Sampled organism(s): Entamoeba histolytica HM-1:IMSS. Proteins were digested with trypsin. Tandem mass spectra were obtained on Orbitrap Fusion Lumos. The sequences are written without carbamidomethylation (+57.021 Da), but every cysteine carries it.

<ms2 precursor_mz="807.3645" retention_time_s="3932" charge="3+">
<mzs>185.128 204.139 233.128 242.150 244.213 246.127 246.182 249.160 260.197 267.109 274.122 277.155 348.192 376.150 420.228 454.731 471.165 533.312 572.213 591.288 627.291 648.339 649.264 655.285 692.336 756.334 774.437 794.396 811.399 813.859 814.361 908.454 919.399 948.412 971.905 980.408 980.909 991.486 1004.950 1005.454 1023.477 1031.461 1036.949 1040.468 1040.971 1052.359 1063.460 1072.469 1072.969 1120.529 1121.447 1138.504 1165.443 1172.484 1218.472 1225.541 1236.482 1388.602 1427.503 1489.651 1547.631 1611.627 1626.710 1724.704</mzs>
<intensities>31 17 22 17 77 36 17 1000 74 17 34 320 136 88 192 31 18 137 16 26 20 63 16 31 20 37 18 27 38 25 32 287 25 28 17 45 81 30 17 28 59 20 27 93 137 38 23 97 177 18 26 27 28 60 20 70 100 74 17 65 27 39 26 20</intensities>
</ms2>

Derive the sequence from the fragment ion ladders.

The precursor appears at m/z 807.3645 with charge 3+; its neutral mass is 2419.072 Da.

y-ion series, C-terminus onward, starting at 19.018 (water plus a proton):
y2 260.197: +241.179 = perhaps K + L/I (order unknown)
y3 420.228: +160.031 = C(+57.02)
y4 533.312: +113.084 = L/I
y5 648.339: +115.027 = D
y6 811.399: +163.060 = Y
y7 908.454: +97.055 = P
y8 1023.477: +115.023 = D
y9 1138.504: +115.027 = D
y10 1225.541: +87.037 = S
y11 1388.602: +163.061 = Y
y12 1489.651: +101.049 = T
y13 1626.710: +137.059 = H
Delta mass, final y ion to intact peptide (MH+): 793.37 = a stretch that the mass alone does not identify

In the b series, reading runs from the N-terminus and begins at a proton (1.007):
b2 277.155: +276.148 = perhaps L/I + Y (order unknown)
b3 348.192: +71.037 = A

From b 348.192, y 1626.710 and the neutral mass: 446.18 = a stretch that the mass alone does not identify

Result: [276.148 Da]A[446.18 Da]HTYSDDPYDLC[241.179 Da], incomplete where a mass is shown. L = Leu or Ile.

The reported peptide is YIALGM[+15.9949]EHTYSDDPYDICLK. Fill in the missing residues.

276.148 = YI (calculated 276.147)
446.18 = LGM[+15.9949]E (calculated 446.184)
241.179 = LK (calculated 241.179)
The peptide's calculated mass is 2419.071 Da.

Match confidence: 99%
Fragment matches: internal IA = 185.128, internal ALG = 242.150, internal IC-CO = 246.127, a2 = 249.160, y2 = 260.197, internal EH = 267.109, internal IC = 274.122, b2 = 277.155, b3 = 348.192, internal DPY = 376.150, y3 = 420.228, y7²⁺ = 454.731, internal GM[+15.9949]EH = 471.165, y4 = 533.312, y5 = 648.339, internal PYDIC = 649.264, y6 = 811.399, y13²⁺ = 813.859, y13²⁺ isotope = 814.361, y7 = 908.454, y16-CH4SO²⁺ = 948.412, y16²⁺ = 980.408, y16²⁺ isotope = 980.909, y17-CH4SO²⁺ = 1004.950, y17-CH4SO²⁺ isotope = 1005.454, y8 = 1023.477, y17²⁺ = 1036.949, y18-CH4SO²⁺ = 1040.468, y18-CH4SO²⁺ isotope = 1040.971, y18-H2O²⁺ = 1063.460, y18²⁺ = 1072.469, y18²⁺ isotope = 1072.969, y9 = 1138.504, y10 = 1225.541, y11 = 1388.602, y12 = 1489.651, y13 = 1626.710